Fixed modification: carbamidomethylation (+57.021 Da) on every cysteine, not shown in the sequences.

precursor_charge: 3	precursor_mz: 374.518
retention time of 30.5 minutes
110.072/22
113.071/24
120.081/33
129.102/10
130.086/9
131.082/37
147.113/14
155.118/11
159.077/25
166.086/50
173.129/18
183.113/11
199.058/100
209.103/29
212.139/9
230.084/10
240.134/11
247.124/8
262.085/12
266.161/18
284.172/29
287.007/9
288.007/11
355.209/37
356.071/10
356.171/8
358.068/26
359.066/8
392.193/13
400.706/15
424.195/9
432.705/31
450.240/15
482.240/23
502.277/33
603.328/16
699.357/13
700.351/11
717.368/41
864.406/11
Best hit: GTVM(ox)NTFAHK (99%)
Mods: oxidation on M4
Chemical formula: C48H76N14O15S
Calculated monoisotopic mass: 1120.5335 Da
Explained intensity: 60%
Bond coverage: 8 of 9
Protein match: Heat shock protein beta-7 (HSPB7, Q9UBY9)
Protein positions: 116-125
Protein's organism: Homo sapiens
Order taken from the database: G1-T2
Ion assignments:
110.072  immonium H
120.081  immonium F
129.102  y(1)-H2O
130.086  y(1)-NH3
131.082  a(2)
147.113  y(1)
159.077  b(2)
209.103  int(AH)
240.134  b(3)-H2O
262.085  int(M(ox)N)
266.161  y(2)-H2O
284.172  y(2)
355.209  y(3)
356.171  int(FAH)
400.706  y(7)-CH4SO++
424.195  y(7)-NH3++
432.705  y(7)++
450.240  y(8)-CH4SO++
482.240  y(8)++
502.277  y(4)
603.328  y(5)
699.357  y(6)-H2O
717.368  y(6)
864.406  y(7)

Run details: The biological material was derived from Homo sapiens. The data were collected using HCD fragmentation.